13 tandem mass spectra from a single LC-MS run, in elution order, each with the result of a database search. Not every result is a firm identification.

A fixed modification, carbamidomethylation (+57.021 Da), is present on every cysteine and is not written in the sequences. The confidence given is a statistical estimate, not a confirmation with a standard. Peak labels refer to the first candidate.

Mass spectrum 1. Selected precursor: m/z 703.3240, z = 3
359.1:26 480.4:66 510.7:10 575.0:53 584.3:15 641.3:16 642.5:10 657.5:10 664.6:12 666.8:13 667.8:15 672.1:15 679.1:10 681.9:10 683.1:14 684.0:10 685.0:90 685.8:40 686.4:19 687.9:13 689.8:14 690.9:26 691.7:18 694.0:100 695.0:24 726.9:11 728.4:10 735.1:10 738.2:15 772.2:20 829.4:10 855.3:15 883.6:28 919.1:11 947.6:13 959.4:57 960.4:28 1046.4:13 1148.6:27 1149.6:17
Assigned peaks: 959.4 (y11); 480.4 (y11^2); 685.0 (y15^2); 855.3 (y19^2); 883.6 (y20^2 +G); 919.1 (y21^2 +A); 947.6 (y22^2 +G); 738.2 (b10); 510.7 (b13^2 +GPQ); 1148.6 (b14 +Q); 575.0 (b14^2); 960.4 (y11 isotope); 1149.6 (b14 isotope)
Peptide call: AAAGAGPGGQGPQQPGGGSGADEGR picked at isotope +1 (very likely, 90%)
Modifications: none | Explained intensity: 46% | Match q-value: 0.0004 | Measured neutral mass: 2106.950 Da (M+1 peak)

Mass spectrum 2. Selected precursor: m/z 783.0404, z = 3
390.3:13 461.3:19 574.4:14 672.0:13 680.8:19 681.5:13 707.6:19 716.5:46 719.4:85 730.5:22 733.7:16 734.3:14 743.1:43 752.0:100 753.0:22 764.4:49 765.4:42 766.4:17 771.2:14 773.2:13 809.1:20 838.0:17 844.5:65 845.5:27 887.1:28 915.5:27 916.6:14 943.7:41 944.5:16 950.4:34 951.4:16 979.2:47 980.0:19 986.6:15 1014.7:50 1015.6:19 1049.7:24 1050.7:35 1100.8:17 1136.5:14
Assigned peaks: 390.3 (y4); 461.3 (y5 +A); 574.4 (y6 +L); 730.5 (y8 +GV); 844.5 (y10 +GG); 915.5 (y11 +A); 986.6 (y12 +A); 680.8 (b17^2); 716.5 (b18^2 +A); 752.0 (b19^2 +A); 809.1 (b21^2 +GG); 887.1 (b23^2 +GV); 943.7 (b24^2 +L); 979.2 (b25^2 +A); 1014.7 (b26^2 +A); 1100.8 (b28^2 +AT); 672.0 (b17-H2O^2); 707.6 (b18-H2O^2); 743.1 (b19-H2O^2); 845.5 (y10 isotope); 916.6 (y11 isotope)
Peptide call: HYGGSSSGGGGAEGAGAAAGGGVLAAATK picked at isotope +1 (very likely, 90%)
Modifications: none | Explained intensity: 58% | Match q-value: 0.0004 | Measured neutral mass: 2346.099 Da (M+1 peak)

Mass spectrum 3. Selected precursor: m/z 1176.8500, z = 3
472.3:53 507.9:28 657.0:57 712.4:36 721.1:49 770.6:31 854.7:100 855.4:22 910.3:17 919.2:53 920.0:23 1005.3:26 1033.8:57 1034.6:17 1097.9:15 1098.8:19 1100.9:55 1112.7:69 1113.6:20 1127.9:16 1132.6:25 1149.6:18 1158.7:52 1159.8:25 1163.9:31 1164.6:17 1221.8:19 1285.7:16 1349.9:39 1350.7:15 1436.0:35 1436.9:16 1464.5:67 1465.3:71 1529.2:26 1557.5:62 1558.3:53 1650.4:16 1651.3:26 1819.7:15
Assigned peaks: 472.3 (y7^2); 507.9 (y8^2 +A); 855.4 (y15^2); 919.2 (y16^2 +E); 1005.3 (y18^2 +GD); 1033.8 (y19^2 +G); 1098.8 (y20^2 +E); 1163.9 (y21^2 +M); 1221.8 (y22^2 +D); 1285.7 (y23^2 +Q); 1349.9 (y24^2 +E); 1436.0 (y26^2 +GD); 1464.5 (y27^2 +G); 1529.2 (y28^2 +E); 1557.5 (y29^2 +G); 1650.4 (y31^2 +GE); 1100.9 (y31^3); 1819.7 (b18); 910.3 (b18^2)
Peptide call: LNGEGEGGDEQDMEGGDEPAVQGQ(deam)LAPEEQERR picked at isotope +1 (long shot, 35%); LNGEGEGGDEQDMEGGDEPAVQ(deam)GQLAPEEQERR picked at isotope +1 (long shot, 25%); LNGEGEGGDEQDMEGGDEPAVQGQLAPEEQERR picked at isotope +2 (long shot, 15%); LNGEGEGGDEQDMEGGDEPAVQGQLAPEEQ(deam)ERR picked at isotope +1 (long shot, 10%); none of these (long shot, 15%)
Measured neutral mass: 3527.528 Da (M+1 peak)

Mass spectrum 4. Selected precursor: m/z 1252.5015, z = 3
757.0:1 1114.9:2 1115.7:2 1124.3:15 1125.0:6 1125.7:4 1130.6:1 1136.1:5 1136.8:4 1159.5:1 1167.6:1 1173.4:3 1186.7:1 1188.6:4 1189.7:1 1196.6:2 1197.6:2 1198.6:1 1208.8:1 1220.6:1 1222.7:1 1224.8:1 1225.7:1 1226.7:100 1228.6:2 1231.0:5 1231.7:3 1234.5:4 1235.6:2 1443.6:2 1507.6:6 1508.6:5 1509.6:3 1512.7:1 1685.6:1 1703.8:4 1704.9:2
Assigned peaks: 1124.3 (y20^2); 1136.1 (y31^3); 1188.6 (b11); 1507.6 (b14 +M(ox)GD); 1189.7 (b11 isotope); 1508.6 (b14 isotope)
Peptide call: GYQPGAHTCSEM(ox)GDPCAAYGDCGVGEFCDDVAKR picked at isotope +2 (toss-up, 55%); none of these (toss-up, 45%)
Measured neutral mass: 3754.483 Da (M+2 peak)

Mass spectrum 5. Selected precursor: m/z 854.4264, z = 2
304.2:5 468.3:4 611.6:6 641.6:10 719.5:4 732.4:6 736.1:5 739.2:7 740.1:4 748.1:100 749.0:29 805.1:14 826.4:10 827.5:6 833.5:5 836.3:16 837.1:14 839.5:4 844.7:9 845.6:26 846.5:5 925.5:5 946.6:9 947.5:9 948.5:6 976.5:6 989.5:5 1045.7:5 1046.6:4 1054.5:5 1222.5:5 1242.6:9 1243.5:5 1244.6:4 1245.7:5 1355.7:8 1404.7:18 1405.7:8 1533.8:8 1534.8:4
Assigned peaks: 826.4 (y8); 925.5 (y9 +V); 1054.5 (y10 +E); 1242.6 (y12 +ST); 1355.7 (y13 +L); 805.1 (y16^2 +PGV); 1533.8 (a16); 845.6 (precursor-H2O^2); 827.5 (y8 isotope); 1243.5 (y12 isotope)
Peptide call: VPGVLSTEVGYSN(deam)GEAK (likely, 70%); none of these (long shot, 30%)
Measured neutral mass: 1706.838 Da

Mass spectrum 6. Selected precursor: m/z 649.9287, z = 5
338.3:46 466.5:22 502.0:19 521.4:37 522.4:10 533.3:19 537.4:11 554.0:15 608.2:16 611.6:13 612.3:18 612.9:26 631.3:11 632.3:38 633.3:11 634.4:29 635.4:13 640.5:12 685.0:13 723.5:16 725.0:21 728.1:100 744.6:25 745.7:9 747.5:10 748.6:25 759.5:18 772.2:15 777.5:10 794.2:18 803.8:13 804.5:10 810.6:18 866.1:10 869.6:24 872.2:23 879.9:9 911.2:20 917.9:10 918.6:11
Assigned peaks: 338.3 (y2 +YR); 744.6 (y13^2); 794.2 (y14^2 +V); 911.2 (y16^2 +PH); 725.0 (y19^3 +STY); 748.6 (y20^3 +A); 810.6 (y22^3 +DA); 632.3 (b5); 466.5 (b8^2 +PSD); 537.4 (b10^2 +AA); 631.3 (b12^2 +ST); 633.3 (b5 isotope)
Peptide call: HELHDPSDAASTYPHVTVLRPLQAVGDYR picked at isotope +1 (very likely, 85%); none of these (long shot, 15%)
Modifications: none | Explained intensity: 34% | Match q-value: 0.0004 | Measured neutral mass: 3244.607 Da (M+1 peak)

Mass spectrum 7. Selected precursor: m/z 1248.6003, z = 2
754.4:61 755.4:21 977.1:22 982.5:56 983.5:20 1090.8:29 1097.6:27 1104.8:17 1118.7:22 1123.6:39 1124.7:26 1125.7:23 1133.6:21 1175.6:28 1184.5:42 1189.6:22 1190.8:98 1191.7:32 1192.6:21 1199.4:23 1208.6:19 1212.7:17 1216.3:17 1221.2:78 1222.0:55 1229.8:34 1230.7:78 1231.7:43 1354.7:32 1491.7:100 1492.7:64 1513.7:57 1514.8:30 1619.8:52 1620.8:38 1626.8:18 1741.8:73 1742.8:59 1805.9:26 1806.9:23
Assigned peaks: 754.4 (y7); 982.5 (y9 +LD); 1097.6 (y10 +D); 1354.7 (y12 +EQ); 1491.7 (y13 +H); 1619.8 (y14 +K); 1805.9 (y16 +SV); 977.1 (y17^2 +F); 1090.8 (y19^2 +VQ); 1190.8 (y21^2 +TV); 1513.7 (b13); 1626.8 (b14 +L); 1741.8 (b15 +D); 1118.7 (b20^2); 1208.6 (y11-NH3); 1123.6 (b10-H2O); 755.4 (y7 isotope); 983.5 (y9 isotope); 1492.7 (y13 isotope); 1514.8 (b13 isotope); 1620.8 (y14 isotope); 1742.8 (b15 isotope); 1806.9 (y16 isotope)
Peptide call: DTVVQFSVKHEQDLDCGGGYIK picked at isotope +1 (near certain, 99%)
Modifications: only the fixed ones | Explained intensity: 63% | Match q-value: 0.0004 | Measured neutral mass: 2495.186 Da (M+1 peak)

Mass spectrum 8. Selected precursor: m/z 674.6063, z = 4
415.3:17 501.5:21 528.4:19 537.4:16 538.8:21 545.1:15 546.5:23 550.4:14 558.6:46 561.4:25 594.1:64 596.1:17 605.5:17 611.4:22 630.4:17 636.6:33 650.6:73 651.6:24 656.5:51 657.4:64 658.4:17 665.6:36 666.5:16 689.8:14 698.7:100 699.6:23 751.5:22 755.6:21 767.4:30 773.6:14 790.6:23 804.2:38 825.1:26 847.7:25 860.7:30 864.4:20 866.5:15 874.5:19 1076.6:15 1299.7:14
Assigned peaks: 545.1 (y9^2); 698.7 (y12^2 +PPL); 790.6 (y14^2 +AL); 847.7 (y15^2 +N); 630.4 (y17^3 +GH); 864.4 (b7); 501.5 (b8^2 +H); 558.6 (b9^2 +N); 594.1 (b10^2 +A); 1299.7 (b11 +L); 650.6 (b11^2); 804.2 (b14^2 +PPL); 860.7 (b15^2 +L)
Peptide call: CRDYVLGHNALPPLLEQLKENSK picked at isotope +1 (very likely, 85%); none of these (long shot, 15%)
Modifications: only the fixed ones | Explained intensity: 43% | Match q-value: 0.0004 | Measured neutral mass: 2694.396 Da (M+1 peak)

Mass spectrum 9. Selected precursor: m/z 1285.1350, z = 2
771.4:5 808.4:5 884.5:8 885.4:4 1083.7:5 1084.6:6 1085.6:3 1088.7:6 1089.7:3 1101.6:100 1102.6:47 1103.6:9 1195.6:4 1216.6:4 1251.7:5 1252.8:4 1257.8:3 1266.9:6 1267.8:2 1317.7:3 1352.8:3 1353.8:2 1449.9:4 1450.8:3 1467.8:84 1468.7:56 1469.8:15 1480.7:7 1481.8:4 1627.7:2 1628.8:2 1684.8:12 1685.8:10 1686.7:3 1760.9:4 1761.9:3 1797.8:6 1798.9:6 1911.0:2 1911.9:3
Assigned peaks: 808.4 (y7); 1101.6 (y10 +PPV); 1216.6 (y11 +D); 1317.7 (y12 +T); 1480.7 (y13 +Y); 1627.7 (y14 +F); 1684.8 (y15 +G); 1797.8 (y16 +I); 1911.0 (y17 +I); 771.4 (b7); 884.5 (b8 +I); 1088.7 (b10 +GF); 1251.7 (b11 +Y); 1352.8 (b12 +T); 1467.8 (b13 +D); 1760.9 (b16 +PPV); 1084.6 (y10-NH3); 1449.9 (b13-H2O); 885.4 (b8 isotope); 1085.6 (y10-NH3 isotope); 1089.7 (b10 isotope); 1102.6 (y10 isotope); 1252.8 (b11 isotope); 1353.8 (b12 isotope); 1468.7 (b13 isotope); 1481.8 (y13 isotope); 1628.8 (y14 isotope); 1685.8 (y15 isotope); 1761.9 (b16 isotope); 1798.9 (y16 isotope); 1911.9 (y17 isotope)
Peptide call: KGAQCIIIGFYTDPPVSAQTCNK picked at isotope +1 (very likely, 90%)
Modifications: only the fixed ones | Explained intensity: 89% | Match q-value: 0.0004 | Measured neutral mass: 2568.255 Da (M+1 peak)

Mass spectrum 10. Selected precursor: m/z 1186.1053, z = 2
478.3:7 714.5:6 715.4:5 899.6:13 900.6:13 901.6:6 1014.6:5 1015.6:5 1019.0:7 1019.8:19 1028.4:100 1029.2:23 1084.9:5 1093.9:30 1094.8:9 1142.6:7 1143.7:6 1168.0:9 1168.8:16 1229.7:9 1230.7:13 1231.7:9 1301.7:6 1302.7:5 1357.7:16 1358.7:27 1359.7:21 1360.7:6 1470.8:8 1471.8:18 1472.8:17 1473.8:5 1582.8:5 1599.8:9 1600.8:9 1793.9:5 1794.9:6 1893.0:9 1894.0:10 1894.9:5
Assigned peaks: 478.3 (y4); 714.5 (y6 +HV); 900.6 (y8 +N(deam)A); 1015.6 (y9 +D); 1230.7 (y11 +SQ); 1301.7 (y12 +A); 1358.7 (y13 +G); 1471.8 (y14 +L); 1599.8 (y15 +Q); 1028.4 (y20^2); 1093.9 (y21^2 +M); 899.6 (b9); 1470.8 (b15); 1793.9 (b18 +N(deam)AH); 1893.0 (b19 +V); 1582.8 (y15-NH3); 901.6 (y8 isotope); 1231.7 (y11 isotope); 1302.7 (y12 isotope); 1359.7 (y13 isotope); 1472.8 (y14 isotope); 1600.8 (y15 isotope); 1794.9 (b18 isotope); 1894.0 (b19 isotope)
Peptide call: IAMPGTSLQLGASQDN(deam)AHVGVFR picked at isotope +1 (very likely, 85%); none of these (long shot, 15%)
Modifications: deamidation on N16 | Explained intensity: 70% | Measured neutral mass: 2370.196 Da (M+1 peak)

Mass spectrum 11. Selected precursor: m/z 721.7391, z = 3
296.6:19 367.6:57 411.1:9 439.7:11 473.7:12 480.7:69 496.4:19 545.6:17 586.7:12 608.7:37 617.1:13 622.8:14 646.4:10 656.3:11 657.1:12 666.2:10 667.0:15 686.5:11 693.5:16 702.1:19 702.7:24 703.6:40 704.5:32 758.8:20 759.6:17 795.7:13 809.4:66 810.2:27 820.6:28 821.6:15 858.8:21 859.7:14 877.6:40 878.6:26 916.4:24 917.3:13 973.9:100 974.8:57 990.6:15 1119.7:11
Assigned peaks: 820.6 (y7); 877.6 (y8 +G); 990.6 (y9 +L); 1119.7 (y10 +E); 617.1 (y11^2 +L); 702.1 (y13^2 +AV); 758.8 (y14^2 +I); 809.4 (y15^2 +T); 858.8 (y16^2 +V); 916.4 (y17^2 +D); 973.9 (y18^2 +D); 646.4 (b6); 586.7 (b11^2); 821.6 (y7 isotope); 878.6 (y8 isotope)
Peptide call: SKDDVTIAVLELGPHLLQGR picked at isotope +2 (near certain, 99%)
Modifications: none | Explained intensity: 42% | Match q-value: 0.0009 | Measured neutral mass: 2162.195 Da (M+2 peak)

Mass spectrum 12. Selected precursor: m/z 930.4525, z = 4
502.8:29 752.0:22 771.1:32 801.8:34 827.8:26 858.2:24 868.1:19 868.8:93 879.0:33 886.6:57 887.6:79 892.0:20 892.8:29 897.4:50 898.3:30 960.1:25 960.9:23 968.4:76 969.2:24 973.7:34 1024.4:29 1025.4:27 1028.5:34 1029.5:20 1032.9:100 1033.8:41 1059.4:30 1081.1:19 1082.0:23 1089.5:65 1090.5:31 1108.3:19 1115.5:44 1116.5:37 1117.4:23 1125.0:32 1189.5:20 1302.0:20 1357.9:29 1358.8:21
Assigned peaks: 502.8 (y8^2); 968.4 (y17^2); 1032.9 (y18^2 +E); 1089.5 (y19^2 +I); 1125.0 (y20^2 +A); 868.8 (y23^3 +PQE); 897.4 (b7); 1028.5 (b8 +M); 1115.5 (b9 +S); 771.1 (b13^2); 827.8 (b14^2 +I); 892.0 (b15^2 +E); 973.7 (b16^2 +Y); 1108.3 (b19^2 +GLV); 1357.9 (b24^2); 898.3 (b7 isotope); 1029.5 (b8 isotope); 1116.5 (b9 isotope)
Peptide call: DTDRDFFMSPQEAIEYGLVDAIISKPQM(ox)LQ(deam)SR picked at isotope +1 (toss-up, 40%); DTDRDFFMSPQEAIEYGLVDAIISKPQ(deam)M(ox)LQSR picked at isotope +1 (long shot, 20%); DTDRDFFMSPQ(deam)EAIEYGLVDAIISKPQM(ox)LQSR picked at isotope +1 (long shot, 15%); DTDRDFFMSPQEAIEYGLVDAIISKPQM(ox)LQSR picked at isotope +2 (long shot, 10%)
Measured neutral mass: 3717.781 Da (M+1 peak)

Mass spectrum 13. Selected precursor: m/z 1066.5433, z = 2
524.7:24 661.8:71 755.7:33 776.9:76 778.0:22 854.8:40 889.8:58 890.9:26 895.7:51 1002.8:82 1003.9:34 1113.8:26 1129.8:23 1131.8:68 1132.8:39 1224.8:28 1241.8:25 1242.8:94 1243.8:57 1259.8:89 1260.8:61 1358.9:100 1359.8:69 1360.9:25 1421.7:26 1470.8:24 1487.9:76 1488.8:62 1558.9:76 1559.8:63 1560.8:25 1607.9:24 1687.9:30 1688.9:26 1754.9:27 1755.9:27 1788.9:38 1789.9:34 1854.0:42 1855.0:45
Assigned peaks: 524.7 (y4); 889.8 (y7 +IDH); 1002.8 (y8 +L); 1131.8 (y9 +E); 1259.8 (y10 +Q); 1358.9 (y11 +V); 1487.9 (y12 +E); 1558.9 (y13 +A); 1687.9 (y14 +E); 1788.9 (y15 +T); 1129.8 (b11); 1242.8 (b12 +L); 1470.8 (b14 +ID); 1607.9 (b15 +H); 1754.9 (b16 +F); 1854.0 (b17 +V); 1113.8 (y9-H2O); 1241.8 (y10-H2O); 1224.8 (b12-H2O); 890.9 (y7 isotope); 1003.9 (y8 isotope); 1132.8 (y9 isotope); 1243.8 (b12 isotope); 1260.8 (y10 isotope); 1359.8 (y11 isotope); 1488.8 (y12 isotope); 1559.8 (y13 isotope); 1688.9 (y14 isotope); 1755.9 (b16 isotope); 1789.9 (y15 isotope); 1855.0 (b17 isotope)
Peptide call: AGTITEAEVQELIDHFVMK picked at isotope +1 (near certain, 99%)
Modifications: none | Explained intensity: 80% | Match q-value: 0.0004 | Measured neutral mass: 2131.072 Da (M+1 peak)

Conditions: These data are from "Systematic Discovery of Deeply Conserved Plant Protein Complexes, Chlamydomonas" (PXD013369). The sample material stems from Chlamydomonas reinhardtii. Co-fractionation mass spectrometry (CF-MS) of Chlamydomonas reinhardtii native protein extracts, used to find conserved plant protein complexes. Whole-organism extract of strain UTEX 90 was separated by size exclusion and by ion exchange chromatography. An attempted nuclear extract of the cell-wall-less strain UTEX 2337 was separated by size exclusion. Each fraction was analysed by LC-MS/MS. Conditions of this sample: run type: fraction series; material: whole cells; fraction: 50. The digest was prepared with trypsin. The data were collected using CID fragmentation. The fragment scans are low resolution (about ±0.5 m/z).